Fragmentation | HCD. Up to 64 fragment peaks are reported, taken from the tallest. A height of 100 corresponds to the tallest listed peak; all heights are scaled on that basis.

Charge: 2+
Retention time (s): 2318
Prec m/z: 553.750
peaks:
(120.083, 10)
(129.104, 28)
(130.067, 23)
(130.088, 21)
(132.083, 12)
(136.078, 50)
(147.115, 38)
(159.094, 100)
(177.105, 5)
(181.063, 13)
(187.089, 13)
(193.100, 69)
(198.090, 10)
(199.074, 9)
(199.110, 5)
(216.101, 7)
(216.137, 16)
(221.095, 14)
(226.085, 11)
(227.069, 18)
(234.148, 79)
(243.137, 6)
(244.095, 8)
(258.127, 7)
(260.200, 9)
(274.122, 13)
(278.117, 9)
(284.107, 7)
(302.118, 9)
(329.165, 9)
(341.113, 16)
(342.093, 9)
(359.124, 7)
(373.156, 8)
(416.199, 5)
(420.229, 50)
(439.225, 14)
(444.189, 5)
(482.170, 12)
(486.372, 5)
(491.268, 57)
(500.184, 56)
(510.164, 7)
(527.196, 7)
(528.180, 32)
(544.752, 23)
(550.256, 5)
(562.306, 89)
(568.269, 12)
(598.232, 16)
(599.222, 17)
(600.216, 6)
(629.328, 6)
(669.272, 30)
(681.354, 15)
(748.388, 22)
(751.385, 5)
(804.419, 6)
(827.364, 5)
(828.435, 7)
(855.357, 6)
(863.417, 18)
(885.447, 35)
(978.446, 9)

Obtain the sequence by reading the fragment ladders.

For the precursor at m/z 553.750 in charge state 2+, the neutral mass is 1105.485 Da.

Stepping through the y ions from the C-terminus, beginning from water plus a proton (19.018):
y1 147.115: +128.097 = K
y2 234.148: +87.033 = S
y3 420.229: +186.081 = W
y4 491.268: +71.039 = A
y5 562.306: +71.038 = A
y6 748.388: +186.082 = W
y7 863.417: +115.029 = D
y8 978.446: +115.029 = D
From the last y ion to the whole peptide (MH+): 128.05 = Q

Take a proton (1.007) as the start and read the b series from the N-terminus:
b2 244.095: +243.088 = a gap that fits D + Q, or E + N, or G + W (order open)
b3 359.124: +115.029 = D

Peptide matched to the spectrum: QDDWAAWSK, computed mass 1105.483 Da.

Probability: 0.90
Marked peaks: y1-H2O+ 129.104 | y1-NH3+ 130.088 | y1+ 147.115 | imm W 159.094 | a2+ 216.101 | y2-H2O+ 216.137 | b2-H2O+ 226.085 | b2-NH3+ 227.069 | y2+ 234.148 | b2+ 244.095 | internal-WA 258.127 | internal-WS 274.122 | internal-DW 302.118 | internal-WAA 329.165 | b3-H2O+ 341.113 | b3+ 359.124 | internal-DWA 373.156 | internal-AAWS 416.199 | y3+ 420.229 | y4+ 491.268 | b4-H2O+ 527.196 | b4-NH3+ 528.180 | precursor-H2O++ 544.752 | y5+ 562.306 | b5-H2O+ 598.232 | b5-NH3+ 599.222 | b6-H2O+ 669.272 | y6+ 748.388 | b7-H2O+ 855.357 | y7+ 863.417 | y8+ 978.446